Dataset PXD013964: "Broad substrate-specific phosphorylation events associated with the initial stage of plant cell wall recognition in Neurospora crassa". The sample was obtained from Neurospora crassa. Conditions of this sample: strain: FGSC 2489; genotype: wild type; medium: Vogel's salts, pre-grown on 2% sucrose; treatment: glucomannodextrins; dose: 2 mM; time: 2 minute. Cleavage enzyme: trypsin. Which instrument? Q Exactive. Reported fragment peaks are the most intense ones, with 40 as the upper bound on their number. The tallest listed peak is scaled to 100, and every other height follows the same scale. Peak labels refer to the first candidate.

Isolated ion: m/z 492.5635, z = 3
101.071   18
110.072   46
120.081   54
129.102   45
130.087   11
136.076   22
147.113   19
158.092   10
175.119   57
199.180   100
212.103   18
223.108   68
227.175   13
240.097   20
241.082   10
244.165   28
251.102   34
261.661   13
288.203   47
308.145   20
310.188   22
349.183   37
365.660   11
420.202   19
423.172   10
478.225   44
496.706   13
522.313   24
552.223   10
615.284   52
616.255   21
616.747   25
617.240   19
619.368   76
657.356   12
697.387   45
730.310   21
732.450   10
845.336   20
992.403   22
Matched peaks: 101.071: Q immonium; 110.072: H immonium; 120.081: F immonium; 158.092: y1-NH3; 175.119: y1; 199.180: a2; 227.175: b2; 308.145: y5²⁺; 349.183: y3; 365.660: y6²⁺; 423.172: y7²⁺; 478.225: y4; 496.706: y8²⁺; 552.223: y9-H2O²⁺; 615.284: y5; 616.255: y10-H2O²⁺; 616.747: y10-NH3²⁺; 730.310: y6; 845.336: y7; 992.403: y8
Likeliest peptide: LIQEFDDHESSR (firm, 99%)
Formula: C62H94N18O24; Explained intensity: 52%; Backbone bonds with an ion: 8 of 11; Organism: Neurospora crassa; Neutral mass: 1474.669 Da; Residues whose order the peaks leave open: Q3-E4